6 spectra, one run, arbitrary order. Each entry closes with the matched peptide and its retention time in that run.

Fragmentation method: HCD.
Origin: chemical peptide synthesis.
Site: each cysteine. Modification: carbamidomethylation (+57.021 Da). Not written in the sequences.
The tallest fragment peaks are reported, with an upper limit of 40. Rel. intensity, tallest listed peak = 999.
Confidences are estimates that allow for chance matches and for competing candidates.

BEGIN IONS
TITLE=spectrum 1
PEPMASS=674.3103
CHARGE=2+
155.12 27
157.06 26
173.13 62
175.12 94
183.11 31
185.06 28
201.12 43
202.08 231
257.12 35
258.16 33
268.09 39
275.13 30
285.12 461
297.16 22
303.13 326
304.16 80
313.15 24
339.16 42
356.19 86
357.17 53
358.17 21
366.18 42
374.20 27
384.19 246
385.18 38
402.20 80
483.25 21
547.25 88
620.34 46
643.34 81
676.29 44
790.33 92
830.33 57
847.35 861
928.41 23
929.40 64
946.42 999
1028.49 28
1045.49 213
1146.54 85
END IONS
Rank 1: SNTVVGNENEER, very strong
Ions assigned: {"173.13": "TV-CO internal", "175.12": "y1", "183.11": "TV-H2O internal", "185.06": "b2-NH3", "201.12": "TV internal", "202.08": "b2", "275.13": "a3", "285.12": "b3-H2O", "303.13": "b3", "304.16": "y2", "374.20": "a4", "384.19": "b4-H2O", "402.20": "b4", "483.25": "b5-H2O", "547.25": "y4", "676.29": "y5", "790.33": "y6", "830.33": "y7-NH3", "847.35": "y7", "928.41": "y8-H2O", "929.40": "y8-NH3", "946.42": "y8", "1045.49": "y9", "1146.54": "y10"}
Retention time: 16.9 min

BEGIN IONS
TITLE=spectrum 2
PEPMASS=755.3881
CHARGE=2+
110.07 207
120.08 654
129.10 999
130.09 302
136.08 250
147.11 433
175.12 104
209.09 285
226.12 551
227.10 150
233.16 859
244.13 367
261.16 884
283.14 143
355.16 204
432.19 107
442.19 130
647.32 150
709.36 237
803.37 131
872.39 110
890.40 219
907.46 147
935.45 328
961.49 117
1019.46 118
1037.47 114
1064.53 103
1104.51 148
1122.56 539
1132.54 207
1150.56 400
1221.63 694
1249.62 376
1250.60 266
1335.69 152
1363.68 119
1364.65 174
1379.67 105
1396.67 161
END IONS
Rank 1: IFYERPEQSVNK, very strong
Ions assigned: {"120.08": "imm F", "129.10": "y1-H2O", "130.09": "y1-NH3", "136.08": "imm Y", "147.11": "y1", "209.09": "PE-H2O internal", "227.10": "PE internal", "233.16": "a2", "244.13": "y2-NH3", "261.16": "b2", "355.16": "PEQ internal", "442.19": "PEQS internal", "709.36": "b5", "907.46": "a7", "935.45": "b7", "1132.54": "b9-H2O", "1150.56": "b9", "1221.63": "a10", "1249.62": "b10", "1363.68": "b11", "1379.67": "y11-NH3", "1396.67": "y11"}
Retention time: 25.7 min

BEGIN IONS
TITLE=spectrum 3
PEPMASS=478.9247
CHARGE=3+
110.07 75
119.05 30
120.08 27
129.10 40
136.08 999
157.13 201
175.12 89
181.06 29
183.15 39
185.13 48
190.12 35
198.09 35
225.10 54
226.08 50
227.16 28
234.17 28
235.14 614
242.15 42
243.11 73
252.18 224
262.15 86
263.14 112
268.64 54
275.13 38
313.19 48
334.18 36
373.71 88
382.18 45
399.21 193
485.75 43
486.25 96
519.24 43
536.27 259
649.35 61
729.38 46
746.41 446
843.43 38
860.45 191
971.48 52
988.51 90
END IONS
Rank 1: YVAIQNPIHHSR, very strong
Ions assigned: {"110.07": "imm H", "136.08": "imm Y", "157.13": "AI-CO internal", "175.12": "y1", "185.13": "AI internal", "225.10": "HS internal", "235.14": "a2", "242.15": "IQ internal", "243.11": "QN internal", "262.15": "y2", "263.14": "b2", "268.64": "y4²⁺", "275.13": "HH internal", "313.19": "AIQ internal", "334.18": "b3", "373.71": "y6²⁺", "382.18": "y3-NH3", "399.21": "y3", "485.75": "y8-H2O²⁺", "486.25": "y8-NH3²⁺", "519.24": "y4-NH3", "536.27": "y4", "649.35": "y5", "729.38": "y6-NH3", "746.41": "y6", "843.43": "y7-NH3", "860.45": "y7", "971.48": "y8-NH3", "988.51": "y8"}
Retention time: 25.8 min

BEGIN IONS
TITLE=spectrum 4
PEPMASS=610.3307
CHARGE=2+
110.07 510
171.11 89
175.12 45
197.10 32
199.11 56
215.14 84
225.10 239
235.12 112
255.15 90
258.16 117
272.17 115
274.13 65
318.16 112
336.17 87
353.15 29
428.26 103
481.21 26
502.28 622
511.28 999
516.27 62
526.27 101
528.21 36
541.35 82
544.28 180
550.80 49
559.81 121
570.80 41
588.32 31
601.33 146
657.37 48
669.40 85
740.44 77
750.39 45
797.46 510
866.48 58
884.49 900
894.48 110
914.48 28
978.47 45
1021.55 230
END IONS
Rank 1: TPHSGAQLGVPR, very strong
Ions assigned: {"110.07": "imm H", "171.11": "a2", "175.12": "y1", "197.10": "HS-CO internal", "199.11": "b2", "225.10": "HS internal", "235.12": "PH internal", "255.15": "y2-NH3", "272.17": "y2", "318.16": "b3-H2O", "336.17": "b3", "353.15": "HSGA internal", "428.26": "y4", "502.28": "y10-H2O²⁺", "511.28": "y10²⁺", "541.35": "y5", "550.80": "y11-H2O²⁺", "559.81": "y11²⁺", "601.33": "prec-H2O²⁺", "669.40": "y6", "740.44": "y7", "797.46": "y8", "866.48": "y9-H2O", "884.49": "y9", "1021.55": "y10"}
Retention time: 22.4 min

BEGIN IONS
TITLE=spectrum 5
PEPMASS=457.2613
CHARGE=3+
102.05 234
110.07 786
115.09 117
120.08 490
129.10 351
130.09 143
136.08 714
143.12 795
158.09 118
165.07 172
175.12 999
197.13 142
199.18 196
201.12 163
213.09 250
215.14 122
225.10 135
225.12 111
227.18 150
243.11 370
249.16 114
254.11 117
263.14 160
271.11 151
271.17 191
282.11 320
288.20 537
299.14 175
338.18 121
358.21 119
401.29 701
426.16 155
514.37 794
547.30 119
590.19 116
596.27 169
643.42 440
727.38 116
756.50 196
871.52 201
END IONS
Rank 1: GLGSSPDLELLLR, very strong
Ions assigned: {"102.05": "imm E", "143.12": "a2", "158.09": "y1-NH3", "175.12": "y1", "199.18": "LL-CO internal", "213.09": "PD internal", "227.18": "LL internal", "271.17": "y2-NH3", "288.20": "y2", "401.29": "y3", "514.37": "y4", "596.27": "b7-H2O", "643.42": "y5", "756.50": "y6", "871.52": "y7"}
Retention time: 48.1 min

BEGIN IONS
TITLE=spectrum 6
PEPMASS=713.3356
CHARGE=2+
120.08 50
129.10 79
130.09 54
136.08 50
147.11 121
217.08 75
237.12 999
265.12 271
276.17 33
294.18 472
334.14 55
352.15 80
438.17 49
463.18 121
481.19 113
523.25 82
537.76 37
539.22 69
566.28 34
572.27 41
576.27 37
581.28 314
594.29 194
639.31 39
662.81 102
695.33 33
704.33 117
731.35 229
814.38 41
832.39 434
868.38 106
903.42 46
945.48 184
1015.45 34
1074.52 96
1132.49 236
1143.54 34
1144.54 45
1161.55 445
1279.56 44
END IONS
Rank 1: TYSEITHANDFK, very strong
Ions assigned: {"120.08": "imm F", "129.10": "y1-H2O", "130.09": "y1-NH3", "136.08": "imm Y", "147.11": "y1", "217.08": "SE internal", "237.12": "a2", "265.12": "b2", "276.17": "y2-H2O", "294.18": "y2", "334.14": "b3-H2O", "352.15": "b3", "438.17": "HAND internal", "463.18": "b4-H2O", "481.19": "b4", "523.25": "y4", "537.76": "y9²⁺", "572.27": "y10-H2O²⁺", "576.27": "b5-H2O", "581.28": "y10²⁺", "662.81": "y11²⁺", "695.33": "b6", "704.33": "prec-H2O²⁺", "731.35": "y6", "814.38": "b7-H2O", "903.42": "b8", "945.48": "y8", "1074.52": "y9", "1132.49": "b10", "1143.54": "y10-H2O", "1144.54": "y10-H2O+i", "1161.55": "y10", "1279.56": "b11"}
Retention time: 27.0 min